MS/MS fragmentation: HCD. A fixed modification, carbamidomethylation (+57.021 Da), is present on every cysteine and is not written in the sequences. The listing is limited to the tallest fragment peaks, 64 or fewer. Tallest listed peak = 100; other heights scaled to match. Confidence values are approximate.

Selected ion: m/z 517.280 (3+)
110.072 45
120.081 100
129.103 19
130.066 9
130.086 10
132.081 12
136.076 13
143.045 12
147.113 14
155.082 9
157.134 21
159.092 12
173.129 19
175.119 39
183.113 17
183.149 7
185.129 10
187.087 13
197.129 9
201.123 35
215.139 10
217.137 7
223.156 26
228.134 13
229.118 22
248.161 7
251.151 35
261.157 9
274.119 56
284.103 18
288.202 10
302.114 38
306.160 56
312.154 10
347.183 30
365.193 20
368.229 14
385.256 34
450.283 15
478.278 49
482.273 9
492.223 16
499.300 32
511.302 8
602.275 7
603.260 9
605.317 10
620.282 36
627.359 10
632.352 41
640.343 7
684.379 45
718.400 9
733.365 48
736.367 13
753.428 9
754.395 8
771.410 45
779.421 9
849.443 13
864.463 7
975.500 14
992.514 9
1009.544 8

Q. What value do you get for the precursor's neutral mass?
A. Applying (m/z − 1.00728) × 3 yields 1548.818 Da.

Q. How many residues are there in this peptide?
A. Residues: 14.

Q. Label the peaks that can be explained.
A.
ion	m/z
imm H	110.072
imm F	120.081
internal PG	155.082
y1+	175.119
a2+	223.156
internal IN	228.134
b2+	251.151
y2+	288.202
b3-H2O+	347.183
b3+	365.193
y3-NH3+	368.229
y3+	385.256
a4+	450.283
b4+	478.278
y4-NH3+	482.273
y4+	499.300
y5+	627.359
b6+	632.352
y6+	684.379
y7+	771.410
b7+	779.421
y9+	975.500

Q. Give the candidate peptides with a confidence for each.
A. HINLPGFSGQNPLR
Match confidence: 0.99
Alternatives: none

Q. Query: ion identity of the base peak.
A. m/z 120.081 is imm F: the immonium ion of phenylalanine.

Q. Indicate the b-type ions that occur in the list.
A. b2, b3, b4, b6 and b7.

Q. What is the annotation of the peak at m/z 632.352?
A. That peak, m/z 632.352, is b6+: the first 6 residues (HINLPG), charge 1+.

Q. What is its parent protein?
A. Purine nucleoside phosphorylase (PNP, P00491), residues 135 to 148.